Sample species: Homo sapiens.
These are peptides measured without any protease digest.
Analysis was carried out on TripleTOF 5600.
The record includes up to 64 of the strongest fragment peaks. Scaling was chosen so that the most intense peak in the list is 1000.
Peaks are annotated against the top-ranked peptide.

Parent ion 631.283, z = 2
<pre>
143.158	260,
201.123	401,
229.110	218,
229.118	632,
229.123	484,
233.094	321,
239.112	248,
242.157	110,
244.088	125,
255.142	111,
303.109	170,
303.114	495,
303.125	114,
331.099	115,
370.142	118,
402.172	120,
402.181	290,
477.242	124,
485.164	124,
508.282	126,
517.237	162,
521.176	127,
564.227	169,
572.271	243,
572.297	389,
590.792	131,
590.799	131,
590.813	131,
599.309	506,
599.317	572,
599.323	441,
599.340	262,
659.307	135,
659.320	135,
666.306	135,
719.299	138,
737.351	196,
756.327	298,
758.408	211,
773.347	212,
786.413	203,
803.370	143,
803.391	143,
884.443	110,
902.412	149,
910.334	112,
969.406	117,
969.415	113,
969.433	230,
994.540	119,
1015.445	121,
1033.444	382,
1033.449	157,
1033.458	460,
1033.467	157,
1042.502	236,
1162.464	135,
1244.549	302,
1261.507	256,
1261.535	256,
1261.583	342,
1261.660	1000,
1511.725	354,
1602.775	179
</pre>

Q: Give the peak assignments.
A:
  303.114 y2
  402.181 y3
  572.297 y5
  659.320 y6
  773.347 y7
  902.412 y8
  1033.444 y9
  1162.464 y10
  229.118 b2
  239.112 y2-CH4SO
  756.327 y7-NH3
  1015.445 y9-H2O
  201.123 a2

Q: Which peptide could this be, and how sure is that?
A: VEMENSGLVHM(+15.99) (high, 98%)